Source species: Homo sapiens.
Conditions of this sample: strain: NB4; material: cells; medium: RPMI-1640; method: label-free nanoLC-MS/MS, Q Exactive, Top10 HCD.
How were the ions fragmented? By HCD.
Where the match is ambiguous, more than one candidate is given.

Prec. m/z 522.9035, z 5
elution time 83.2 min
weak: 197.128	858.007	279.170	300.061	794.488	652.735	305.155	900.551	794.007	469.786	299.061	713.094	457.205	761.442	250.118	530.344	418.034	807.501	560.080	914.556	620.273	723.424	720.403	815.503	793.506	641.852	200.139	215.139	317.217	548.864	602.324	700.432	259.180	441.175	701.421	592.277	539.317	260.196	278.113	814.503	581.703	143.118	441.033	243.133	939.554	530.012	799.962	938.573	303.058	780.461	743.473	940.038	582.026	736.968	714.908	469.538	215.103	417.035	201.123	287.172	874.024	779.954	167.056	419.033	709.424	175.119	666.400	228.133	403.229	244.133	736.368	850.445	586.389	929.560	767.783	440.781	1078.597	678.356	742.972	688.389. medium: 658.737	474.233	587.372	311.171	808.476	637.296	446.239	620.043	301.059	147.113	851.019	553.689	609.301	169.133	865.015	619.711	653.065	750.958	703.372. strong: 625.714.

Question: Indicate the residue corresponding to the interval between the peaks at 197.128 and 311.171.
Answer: The peaks are 114.043 apart, matching asparagine (N) with residue mass 114.043.

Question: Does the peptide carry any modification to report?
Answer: Modifications to report: none.

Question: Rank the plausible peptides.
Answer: PVNYYVDTAVRHVLLRQGVLGIK [firm]

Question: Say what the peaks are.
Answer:
  147.11 y1+
  169.13 a2+
  197.13 b2+
  215.10 int(VD)
  250.12 int(NY-CO)
  260.20 y2+
  278.11 int(NY)
  311.17 b3+
  317.22 y3+
  441.18 int(NYY)
  446.24 a4+
  457.21 b4-NH3+
  474.23 b4+
  530.01 y14+++
  530.34 y14+++ isotope
  548.86 y10++
  553.69 y15+++
  586.39 y6+
  587.37 y16+++
  609.30 a5+
  620.27 b5-NH3+
  625.71 y17+++
  637.30 b5+
  658.74 y18+++
  713.09 y19+++
  736.37 b6+
  929.56 y17-NH3++

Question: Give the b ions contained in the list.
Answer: b2, b3, b4, b5 and b6.

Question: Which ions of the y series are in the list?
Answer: y1, y2, y3, y6, y10, y14, y15, y16, y17, y18 and y19.

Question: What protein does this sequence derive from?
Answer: Small ribosomal subunit protein uS3 (RPS3, P23396), residues 163 to 185.